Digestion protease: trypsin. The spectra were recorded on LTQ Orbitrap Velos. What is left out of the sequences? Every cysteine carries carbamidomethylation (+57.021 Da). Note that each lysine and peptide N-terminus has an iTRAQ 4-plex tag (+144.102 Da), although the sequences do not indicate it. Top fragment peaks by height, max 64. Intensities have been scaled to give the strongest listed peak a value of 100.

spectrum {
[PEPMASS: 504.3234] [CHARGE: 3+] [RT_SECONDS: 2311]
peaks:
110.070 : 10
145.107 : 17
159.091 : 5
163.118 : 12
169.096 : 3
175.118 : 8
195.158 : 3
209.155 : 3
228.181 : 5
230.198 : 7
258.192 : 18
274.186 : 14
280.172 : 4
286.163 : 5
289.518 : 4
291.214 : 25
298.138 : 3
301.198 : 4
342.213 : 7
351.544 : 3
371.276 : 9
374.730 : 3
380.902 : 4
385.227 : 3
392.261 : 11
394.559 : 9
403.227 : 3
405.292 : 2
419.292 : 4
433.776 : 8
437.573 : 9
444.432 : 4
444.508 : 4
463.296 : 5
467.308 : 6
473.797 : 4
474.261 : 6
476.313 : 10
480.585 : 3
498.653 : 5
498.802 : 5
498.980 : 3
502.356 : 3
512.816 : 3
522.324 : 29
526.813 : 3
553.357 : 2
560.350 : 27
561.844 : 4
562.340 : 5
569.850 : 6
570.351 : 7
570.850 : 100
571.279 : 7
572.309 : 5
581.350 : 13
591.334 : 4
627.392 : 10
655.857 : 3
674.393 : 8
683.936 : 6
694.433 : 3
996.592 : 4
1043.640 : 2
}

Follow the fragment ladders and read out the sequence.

Precursor m/z 504.3234 at 3+ works out to 1509.948 Da neutral mass.

y ladder, read from the C-terminal end, beginning with water plus a proton (19.018):
y1 291.214: +272.196 = K(+144.10)
y2 392.261: +101.047 = T
y3 463.296: +71.035 = A
y4 560.350: +97.054 = P
y5 674.393: +114.043 = N
y7 1043.640: +369.247 = a gap (could be K(+144.10) + P, in either order)
Difference between MH+ and the last y ion: 467.32 = a gap that this step does not resolve

b fragments, read from the N-terminus, starting with one proton (1.007):
b1 258.192: +257.185 = L/I with the terminal +144.10
b2 371.276: +113.084 = L/I

Across the two ladders, b 371.276 to the complement of y 1043.640: 97.05 = P

Result: LLP[369.247 Da]NPATK, incomplete where a mass is shown. Any L could be I.

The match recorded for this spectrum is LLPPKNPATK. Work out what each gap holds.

PK(+144.10) weighs 369.250, for the gap of 369.247.
Total: 1509.961 Da calculated, 1509.948 Da from the precursor.

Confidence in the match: 99%
Fragment ions:
145.107: whole tag
169.096: int(PA)
230.198: a1
258.192: b1
274.186: y1-NH3
291.214: y1
371.276: b2
380.902: y8(3+)
392.261: y2
419.292: b5(2+)
463.296: y3
467.308: b6-H2O(2+)
473.797: y6(2+)
476.313: b6(2+)
498.653: p-NH3(3+)
498.980: p-NH3(3+) 13C
522.324: y7(2+)
560.350: y4
561.844: y8-H2O(2+)
562.340: y8-NH3(2+)
570.850: y8(2+)
581.350: int(PPKN)
627.392: y9(2+)
674.393: y5
1043.640: y7